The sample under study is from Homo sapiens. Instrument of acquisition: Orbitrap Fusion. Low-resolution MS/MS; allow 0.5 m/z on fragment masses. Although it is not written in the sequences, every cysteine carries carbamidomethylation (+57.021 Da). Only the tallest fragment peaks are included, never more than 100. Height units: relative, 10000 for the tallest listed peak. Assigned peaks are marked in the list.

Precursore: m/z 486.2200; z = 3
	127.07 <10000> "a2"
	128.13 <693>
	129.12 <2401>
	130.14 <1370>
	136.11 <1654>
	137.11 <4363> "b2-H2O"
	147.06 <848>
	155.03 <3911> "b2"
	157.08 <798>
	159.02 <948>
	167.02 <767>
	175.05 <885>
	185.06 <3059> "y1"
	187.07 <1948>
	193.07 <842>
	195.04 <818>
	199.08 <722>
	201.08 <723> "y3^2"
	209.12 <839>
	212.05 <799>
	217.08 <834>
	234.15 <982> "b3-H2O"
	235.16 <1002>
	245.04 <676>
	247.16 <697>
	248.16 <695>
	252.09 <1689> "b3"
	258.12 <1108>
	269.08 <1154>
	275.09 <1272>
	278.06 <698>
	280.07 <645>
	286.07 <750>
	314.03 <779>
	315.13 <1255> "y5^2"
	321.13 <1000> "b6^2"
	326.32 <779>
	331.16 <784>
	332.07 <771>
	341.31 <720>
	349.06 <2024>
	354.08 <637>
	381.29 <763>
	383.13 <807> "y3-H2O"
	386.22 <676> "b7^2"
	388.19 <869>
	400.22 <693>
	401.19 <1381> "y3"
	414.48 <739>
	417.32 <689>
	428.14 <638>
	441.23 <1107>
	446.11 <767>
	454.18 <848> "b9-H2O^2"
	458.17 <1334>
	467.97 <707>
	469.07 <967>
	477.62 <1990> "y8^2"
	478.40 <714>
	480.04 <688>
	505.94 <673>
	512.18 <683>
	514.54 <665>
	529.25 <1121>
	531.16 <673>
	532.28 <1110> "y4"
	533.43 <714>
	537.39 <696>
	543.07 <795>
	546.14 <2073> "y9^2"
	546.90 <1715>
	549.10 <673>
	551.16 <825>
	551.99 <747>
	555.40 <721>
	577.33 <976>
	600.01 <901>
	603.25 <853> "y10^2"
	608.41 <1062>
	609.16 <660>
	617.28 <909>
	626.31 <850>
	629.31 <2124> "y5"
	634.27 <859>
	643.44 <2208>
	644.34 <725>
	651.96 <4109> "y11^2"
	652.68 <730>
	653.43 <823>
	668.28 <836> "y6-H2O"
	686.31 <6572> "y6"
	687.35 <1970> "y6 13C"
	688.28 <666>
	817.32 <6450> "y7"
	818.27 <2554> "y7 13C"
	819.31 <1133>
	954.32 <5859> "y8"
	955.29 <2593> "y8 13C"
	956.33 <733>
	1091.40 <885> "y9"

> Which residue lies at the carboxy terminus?
Arginine [R].

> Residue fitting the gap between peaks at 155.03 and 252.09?
The distance between the peaks is 97.06, which fits the residue mass of proline (P), 97.05.

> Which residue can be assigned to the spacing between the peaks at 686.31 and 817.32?
A gap of 131.01 fits methionine (M), residue mass 131.04.

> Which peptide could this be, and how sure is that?
  GPPNHHMGPMSER[Label:13C(6)15N(4)], 99%

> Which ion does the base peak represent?
Ion: a2. m/z: 127.07. Corresponds to the first 2 residues (GP), charge 1+, minus CO.